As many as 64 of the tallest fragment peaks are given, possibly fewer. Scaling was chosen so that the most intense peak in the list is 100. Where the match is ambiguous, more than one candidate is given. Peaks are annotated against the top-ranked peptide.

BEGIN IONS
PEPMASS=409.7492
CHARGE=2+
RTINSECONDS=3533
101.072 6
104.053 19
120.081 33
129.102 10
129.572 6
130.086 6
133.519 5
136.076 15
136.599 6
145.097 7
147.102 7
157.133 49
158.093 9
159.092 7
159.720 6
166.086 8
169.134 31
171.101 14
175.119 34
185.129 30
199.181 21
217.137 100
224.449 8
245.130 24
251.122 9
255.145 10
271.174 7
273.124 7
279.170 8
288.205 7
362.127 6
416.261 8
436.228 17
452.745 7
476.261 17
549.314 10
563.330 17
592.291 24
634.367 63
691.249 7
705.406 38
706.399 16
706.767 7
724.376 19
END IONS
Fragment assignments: 175.119 y1, 288.205 y2, 416.261 y3, 563.330 y4, 634.367 y5, 705.406 y6, 185.129 b2, 158.093 y1-NH3, 271.174 y2-NH3, 157.133 a2, 101.072 Q immonium, 120.081 F immonium
Best match: LAAFQLR, 0.99
Calculated monoisotopic mass: 817.4810 Da
Precursor error: +3.4 ppm
Share of listed intensity explained: 39%
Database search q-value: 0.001
Observed mass: 817.484 Da
Residues whose order the peaks leave open: none

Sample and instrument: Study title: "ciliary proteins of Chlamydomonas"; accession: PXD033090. The sample was obtained from Chlamydomonas reinhardtii. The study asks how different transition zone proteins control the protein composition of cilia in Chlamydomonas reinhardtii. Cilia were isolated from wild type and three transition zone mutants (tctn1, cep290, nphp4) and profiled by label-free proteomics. Recorded for this sample: strain: 21gr (CC-1690, mt+); genotype: wild type; material: cilia. The proteins underwent trypsin digestion. Mass spectrometer: Q Exactive HF. Fragmentation method: HCD.